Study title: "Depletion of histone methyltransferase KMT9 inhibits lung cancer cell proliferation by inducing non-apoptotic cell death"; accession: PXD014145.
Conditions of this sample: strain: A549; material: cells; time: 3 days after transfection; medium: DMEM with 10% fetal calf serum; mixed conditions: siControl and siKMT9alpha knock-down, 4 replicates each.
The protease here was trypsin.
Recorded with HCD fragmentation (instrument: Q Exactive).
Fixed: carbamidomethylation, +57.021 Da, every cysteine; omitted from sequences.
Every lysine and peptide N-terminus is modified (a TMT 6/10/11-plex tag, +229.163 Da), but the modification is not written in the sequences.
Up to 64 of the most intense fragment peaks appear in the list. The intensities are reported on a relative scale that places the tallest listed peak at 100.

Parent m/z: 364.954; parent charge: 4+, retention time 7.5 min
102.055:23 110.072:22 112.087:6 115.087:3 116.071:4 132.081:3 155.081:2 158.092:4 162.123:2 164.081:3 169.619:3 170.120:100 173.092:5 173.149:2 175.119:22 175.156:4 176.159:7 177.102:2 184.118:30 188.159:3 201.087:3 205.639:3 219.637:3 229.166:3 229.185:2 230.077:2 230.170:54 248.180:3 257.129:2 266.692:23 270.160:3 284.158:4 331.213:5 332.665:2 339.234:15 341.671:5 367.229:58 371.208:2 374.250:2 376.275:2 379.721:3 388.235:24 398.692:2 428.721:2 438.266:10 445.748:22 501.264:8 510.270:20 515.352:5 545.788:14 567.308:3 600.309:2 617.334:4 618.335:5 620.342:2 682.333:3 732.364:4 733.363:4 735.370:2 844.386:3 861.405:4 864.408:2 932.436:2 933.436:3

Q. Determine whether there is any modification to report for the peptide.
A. No modification to report.

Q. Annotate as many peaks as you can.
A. 175.12 = y1+, 266.69 = y2++, 331.21 = y3++, 388.24 = y4++, 445.75 = y5++, 510.27 = y6++, 545.79 = y7++, 367.23 = b1+, 184.12 = b1++, 438.27 = b2+, 219.64 = b2++, 567.31 = b3+, 284.16 = b3++, 682.33 = b4+, 341.67 = b4++, 398.69 = b5++, 158.09 = y1-NH3+, 515.35 = y2-NH3+, 379.72 = y4-NH3++, 501.26 = y6-H2O++, 332.67 = b4-H2O++, 339.23 = a1+, 173.09 = int AE-CO, 201.09 = int AE, 230.08 = int DN, 102.06 = imm E, 110.07 = imm H, 112.09 = imm R-NH3, 230.17 = intact tag

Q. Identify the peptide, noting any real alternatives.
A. HAEDNEKR
Chance of being right: 0.99

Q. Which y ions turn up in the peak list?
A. y1, y2, y3, y4, y5, y6 and y7.